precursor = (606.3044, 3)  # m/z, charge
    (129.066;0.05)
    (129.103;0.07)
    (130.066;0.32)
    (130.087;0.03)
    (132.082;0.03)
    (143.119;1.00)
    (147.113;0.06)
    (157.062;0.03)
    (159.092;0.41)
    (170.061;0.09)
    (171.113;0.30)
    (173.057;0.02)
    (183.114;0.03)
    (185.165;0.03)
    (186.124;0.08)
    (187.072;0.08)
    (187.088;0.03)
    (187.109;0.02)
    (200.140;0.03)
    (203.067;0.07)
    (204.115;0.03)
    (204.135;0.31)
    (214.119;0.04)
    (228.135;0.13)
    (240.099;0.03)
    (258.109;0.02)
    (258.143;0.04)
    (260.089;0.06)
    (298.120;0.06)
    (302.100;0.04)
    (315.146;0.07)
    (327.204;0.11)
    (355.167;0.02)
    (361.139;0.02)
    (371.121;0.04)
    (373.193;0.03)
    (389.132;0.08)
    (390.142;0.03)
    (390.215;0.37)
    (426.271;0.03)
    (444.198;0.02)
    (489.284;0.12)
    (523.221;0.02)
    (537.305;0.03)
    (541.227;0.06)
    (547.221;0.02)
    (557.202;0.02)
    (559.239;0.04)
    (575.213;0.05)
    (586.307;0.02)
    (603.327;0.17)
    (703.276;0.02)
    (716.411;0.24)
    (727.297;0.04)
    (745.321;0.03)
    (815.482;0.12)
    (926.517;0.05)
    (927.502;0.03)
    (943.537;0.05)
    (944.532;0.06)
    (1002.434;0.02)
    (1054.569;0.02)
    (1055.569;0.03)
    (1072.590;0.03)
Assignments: y1+ = 147.113 | y2+ = 204.135 | y3+ = 390.215 | y4+ = 489.284 | y5+ = 603.327 | y6+ = 716.411 | y7+ = 815.482 | y8+ = 944.532 | y9+ = 1072.590 | b2+ = 171.113 | b3+ = 258.143 | b6+ = 559.239 | b7+ = 745.321 | y1-H2O+ = 129.103 | y1-NH3+ = 130.087 | y2-H2O+ = 186.124 | y2-NH3+ = 187.109 | y5-NH3+ = 586.307 | y8-NH3+ = 927.502 | b4-H2O+ = 355.167 | b6-H2O+ = 541.227 | a2+ = 143.119 | internal DG = 173.057 | internal GE = 187.072 | internal LN-CO = 200.140 | internal SD = 203.067 | internal NV = 214.119 | internal LN = 228.135 | internal QQ(+0.98) = 258.109 | internal SDG = 260.089 | internal DGE = 302.100 | internal WQ = 315.146 | internal VLN = 327.204 | internal SDGE = 389.132 | internal VLNV = 426.271 | immonium W = 159.092
Putative peptide: GLSDGEWQQ(+0.98)VLNVWGK [about even]; GLSDGEWQ(+0.98)QVLNVWGK [less likely]
Protein: Myoglobin (MB, P68082)
Position in protein: 2-17
Protein's organism: Equus caballus

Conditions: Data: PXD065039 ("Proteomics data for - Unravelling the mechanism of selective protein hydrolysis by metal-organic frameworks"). Taxon: Bos taurus. Experimental condition: material: purified myoglobin; treatment: UiO-66 hydrolysis. Proteolysis was carried out with trypsin. The mass spectrometer was Q Exactive HF.